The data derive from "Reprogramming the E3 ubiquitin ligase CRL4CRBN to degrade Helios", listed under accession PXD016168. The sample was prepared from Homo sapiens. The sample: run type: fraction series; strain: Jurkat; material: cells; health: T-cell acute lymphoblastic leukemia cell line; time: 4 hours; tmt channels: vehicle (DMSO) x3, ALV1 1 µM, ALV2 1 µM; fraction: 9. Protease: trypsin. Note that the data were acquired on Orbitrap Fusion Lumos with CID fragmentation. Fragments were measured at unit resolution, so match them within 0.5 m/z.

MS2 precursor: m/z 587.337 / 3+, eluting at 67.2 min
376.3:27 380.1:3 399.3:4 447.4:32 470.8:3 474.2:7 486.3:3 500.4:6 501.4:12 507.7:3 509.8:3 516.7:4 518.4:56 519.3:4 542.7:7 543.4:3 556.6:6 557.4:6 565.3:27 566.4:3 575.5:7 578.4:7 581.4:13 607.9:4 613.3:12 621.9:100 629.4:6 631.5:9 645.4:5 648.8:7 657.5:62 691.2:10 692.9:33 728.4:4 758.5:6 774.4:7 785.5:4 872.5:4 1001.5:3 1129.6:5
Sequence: (+229.16)-GDSGVLNEQIAAK(+229.16) [99%]
Chemical formula: C70[13C]8H132N18[15N]2O25
Explained intensity: 78%
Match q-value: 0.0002
Protein's organism: Homo sapiens
What each peak is: 376.3 -> y1, 447.4 -> y2, 518.4 -> y3, 631.5 -> y4, 607.9 -> y9 2+, 645.4 -> b5, 758.5 -> b6, 872.5 -> b7, 1001.5 -> b8, 1129.6 -> b9, 565.3 -> b9 2+, 621.9 -> b10 2+, 657.5 -> b11 2+, 692.9 -> b12 2+, 500.4 -> y3-H2O, 728.4 -> y12-H2O 2+, 501.4 -> b8 2+ or y3-NH3, 581.4 -> parent-H2O 3+, 519.3 -> y3 iso1